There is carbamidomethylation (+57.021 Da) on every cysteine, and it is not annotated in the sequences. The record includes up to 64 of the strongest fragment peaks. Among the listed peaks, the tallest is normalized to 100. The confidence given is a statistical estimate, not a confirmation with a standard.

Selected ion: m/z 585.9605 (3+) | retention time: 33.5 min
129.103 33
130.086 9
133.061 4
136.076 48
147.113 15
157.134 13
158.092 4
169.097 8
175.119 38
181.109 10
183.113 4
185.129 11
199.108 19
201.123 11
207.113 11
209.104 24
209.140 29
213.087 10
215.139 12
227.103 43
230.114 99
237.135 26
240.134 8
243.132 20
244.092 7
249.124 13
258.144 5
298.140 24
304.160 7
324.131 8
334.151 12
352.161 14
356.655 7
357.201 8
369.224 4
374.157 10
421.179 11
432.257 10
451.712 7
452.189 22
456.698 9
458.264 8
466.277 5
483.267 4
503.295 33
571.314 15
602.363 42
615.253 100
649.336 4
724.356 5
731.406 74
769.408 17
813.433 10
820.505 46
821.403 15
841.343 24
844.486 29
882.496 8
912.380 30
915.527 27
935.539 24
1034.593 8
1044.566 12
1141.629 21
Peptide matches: {"HADAGYPEAIEVAKER": "confident"}
Molecular formula: C76H118N22O26; Error: +0.5 ppm; Matched intensity: 63%; Bond coverage: 13 of 15; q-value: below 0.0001; From protein: Urocanate hydratase (hutU, Q1D4A7); Measured neutral mass: 1754.860 Da; Order taken from the database: H1-A2, A4-G5
Peak identities:
129.103 33 n/a
130.086 9 n/a
133.061 4 n/a
136.076 48 immonium Y
147.113 15 n/a
157.134 13 int(AI-CO)
158.092 4 y1-NH3
169.097 8 n/a
175.119 38 y1
181.109 10 a2
183.113 4 n/a
185.129 11 int(AI)
199.108 19 int(PE-CO)
201.123 11 n/a
207.113 11 n/a
209.104 24 b2
209.140 29 n/a
213.087 10 n/a
215.139 12 int(IE-CO)
227.103 43 int(PE)
230.114 99 n/a
237.135 26 n/a
240.134 8 int(KE-H2O)
243.132 20 int(IE)
244.092 7 int(DAG)
249.124 13 n/a
258.144 5 int(KE)
298.140 24 int(PEA)
304.160 7 y2
324.131 8 b3
334.151 12 n/a
352.161 14 n/a
356.655 7 b7(2+)
357.201 8 y6-H2O(2+)
369.224 4 n/a
374.157 10 n/a
421.179 11 b8(2+)
432.257 10 y3
451.712 7 n/a
452.189 22 b5
456.698 9 b9(2+)
458.264 8 y8(2+)
466.277 5 n/a
483.267 4 n/a
503.295 33 y4
571.314 15 y10(2+)
602.363 42 y5
615.253 100 b6
649.336 4 n/a
724.356 5 n/a
731.406 74 y6
769.408 17 n/a
813.433 10 n/a
820.505 46 n/a
821.403 15 n/a
841.343 24 b8
844.486 29 y7
882.496 8 n/a
912.380 30 b9
915.527 27 y8
935.539 24 n/a
1034.593 8 n/a
1044.566 12 y9
1141.629 21 y10

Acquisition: The sample analysed here came from Myxococcus xanthus DK 1622. Sample conditions: strain: DK1622 derivative. Peptides were produced with trypsin as the protease. Spectra from Q Exactive.